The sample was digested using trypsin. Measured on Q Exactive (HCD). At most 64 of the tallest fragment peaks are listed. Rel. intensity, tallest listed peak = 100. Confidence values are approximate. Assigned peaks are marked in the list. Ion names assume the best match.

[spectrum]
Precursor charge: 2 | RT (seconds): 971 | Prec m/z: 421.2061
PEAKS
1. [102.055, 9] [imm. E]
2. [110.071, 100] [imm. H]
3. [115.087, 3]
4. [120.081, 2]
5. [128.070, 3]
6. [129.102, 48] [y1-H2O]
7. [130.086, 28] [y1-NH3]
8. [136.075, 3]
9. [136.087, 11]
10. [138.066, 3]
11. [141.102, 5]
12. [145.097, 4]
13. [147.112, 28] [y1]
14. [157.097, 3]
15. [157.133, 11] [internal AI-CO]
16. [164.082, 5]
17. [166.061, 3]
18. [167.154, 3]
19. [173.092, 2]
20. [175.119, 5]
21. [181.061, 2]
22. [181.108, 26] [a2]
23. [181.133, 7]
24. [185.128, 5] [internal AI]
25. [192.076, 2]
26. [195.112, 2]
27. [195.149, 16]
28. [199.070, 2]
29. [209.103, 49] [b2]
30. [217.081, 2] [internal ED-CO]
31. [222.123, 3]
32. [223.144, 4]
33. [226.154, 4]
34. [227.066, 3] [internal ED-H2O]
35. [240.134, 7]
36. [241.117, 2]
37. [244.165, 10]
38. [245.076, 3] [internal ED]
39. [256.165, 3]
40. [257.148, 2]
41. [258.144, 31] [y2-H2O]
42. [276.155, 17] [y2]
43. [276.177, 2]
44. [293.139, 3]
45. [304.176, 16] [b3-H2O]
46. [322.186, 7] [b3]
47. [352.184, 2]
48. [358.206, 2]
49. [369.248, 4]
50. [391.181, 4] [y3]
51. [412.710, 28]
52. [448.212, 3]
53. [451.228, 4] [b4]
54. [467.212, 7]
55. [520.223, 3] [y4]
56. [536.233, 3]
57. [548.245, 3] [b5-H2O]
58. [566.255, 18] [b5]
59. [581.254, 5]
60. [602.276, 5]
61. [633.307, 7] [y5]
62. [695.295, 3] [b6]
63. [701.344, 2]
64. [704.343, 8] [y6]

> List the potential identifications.
1. HAIEDEK (99%)